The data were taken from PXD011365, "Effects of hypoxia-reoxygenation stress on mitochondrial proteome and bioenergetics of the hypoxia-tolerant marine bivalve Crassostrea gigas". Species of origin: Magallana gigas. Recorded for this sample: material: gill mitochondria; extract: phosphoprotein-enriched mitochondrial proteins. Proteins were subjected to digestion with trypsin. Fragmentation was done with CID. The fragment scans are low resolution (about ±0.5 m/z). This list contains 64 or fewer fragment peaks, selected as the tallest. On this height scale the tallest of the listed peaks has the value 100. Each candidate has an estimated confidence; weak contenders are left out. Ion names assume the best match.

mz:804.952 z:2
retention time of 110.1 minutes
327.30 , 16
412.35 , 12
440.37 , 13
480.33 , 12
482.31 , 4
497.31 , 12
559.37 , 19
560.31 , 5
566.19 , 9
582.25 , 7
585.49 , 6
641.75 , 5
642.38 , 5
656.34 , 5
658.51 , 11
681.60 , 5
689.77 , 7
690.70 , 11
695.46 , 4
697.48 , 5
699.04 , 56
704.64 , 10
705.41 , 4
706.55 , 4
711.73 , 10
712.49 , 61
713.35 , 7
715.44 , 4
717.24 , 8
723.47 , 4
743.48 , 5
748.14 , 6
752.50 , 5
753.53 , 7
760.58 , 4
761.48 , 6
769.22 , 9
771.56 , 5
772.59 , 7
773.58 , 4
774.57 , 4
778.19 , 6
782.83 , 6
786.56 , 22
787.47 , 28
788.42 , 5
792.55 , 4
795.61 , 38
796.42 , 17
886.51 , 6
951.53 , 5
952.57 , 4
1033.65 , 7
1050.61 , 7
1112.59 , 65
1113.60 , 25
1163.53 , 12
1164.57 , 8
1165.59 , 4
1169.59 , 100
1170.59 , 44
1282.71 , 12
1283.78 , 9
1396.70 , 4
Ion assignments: 559.37 y5 | 658.51 y6 | 771.56 y7 | 886.51 y8 | 1112.59 y10 | 1169.59 y11 | 585.49 y11 2+ | 1282.71 y12 | 1396.70 y13 | 699.04 y13 2+ | 327.30 b3 | 440.37 b4 | 497.31 b5 | 723.47 b7 | 951.53 b9 | 1050.61 b10 | 753.53 y7-H2O | 480.33 b5-NH3 | 1033.65 b10-NH3 | 412.35 a4 | 695.46 a7 | 795.61 parent-H2O 2+ | 560.31 y5 13C | 952.57 b9 13C | 1113.60 y10 13C | 1170.59 y11 13C | 1283.78 y12 13C
Best match: LVNIGPEDIVNANLK
Certainty: 0.99
Also possible: n/a
Molecular formula: C71H121N19O23 | Cleavages seen: 8 of 14 | Precursor neutral mass: 1607.889 Da